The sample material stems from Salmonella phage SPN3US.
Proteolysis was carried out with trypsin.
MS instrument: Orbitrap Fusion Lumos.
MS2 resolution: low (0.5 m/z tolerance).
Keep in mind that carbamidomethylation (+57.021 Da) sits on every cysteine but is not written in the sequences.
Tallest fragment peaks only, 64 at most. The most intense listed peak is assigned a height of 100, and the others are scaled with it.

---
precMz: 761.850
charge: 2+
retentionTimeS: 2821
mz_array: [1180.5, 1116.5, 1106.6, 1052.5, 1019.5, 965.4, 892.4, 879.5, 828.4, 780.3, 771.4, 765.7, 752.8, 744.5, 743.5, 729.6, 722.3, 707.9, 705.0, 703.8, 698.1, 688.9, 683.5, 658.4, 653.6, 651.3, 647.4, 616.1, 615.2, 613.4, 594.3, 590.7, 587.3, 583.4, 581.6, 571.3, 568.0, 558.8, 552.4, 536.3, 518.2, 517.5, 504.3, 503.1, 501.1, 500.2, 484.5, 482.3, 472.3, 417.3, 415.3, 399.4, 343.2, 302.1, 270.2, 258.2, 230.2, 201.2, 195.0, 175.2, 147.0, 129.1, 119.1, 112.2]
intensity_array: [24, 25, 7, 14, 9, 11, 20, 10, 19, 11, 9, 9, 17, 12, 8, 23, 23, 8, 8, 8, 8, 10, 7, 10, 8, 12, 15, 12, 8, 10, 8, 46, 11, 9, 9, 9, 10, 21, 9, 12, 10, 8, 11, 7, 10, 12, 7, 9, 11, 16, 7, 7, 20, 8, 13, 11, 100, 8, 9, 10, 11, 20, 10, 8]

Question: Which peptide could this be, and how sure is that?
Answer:
1. TQLPGM(+15.99)VEDAM(+15.99)NGK (0.99)

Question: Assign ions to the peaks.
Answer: 147.0: y1 +K, 536.3: y5, 651.3: y6 +D, 780.3: y7 +E, 879.5: y8 +V, 1180.5: y11 +PGM(+15.99), 590.7: y11++, 647.4: y12++ +L, 230.2: b2 +TQ, 343.2: b3 +L, 743.5: b7, 129.1: y1-H2O, 518.2: y5-H2O, 752.8: parent-H2O++

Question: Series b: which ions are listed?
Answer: b2, b3 and b7.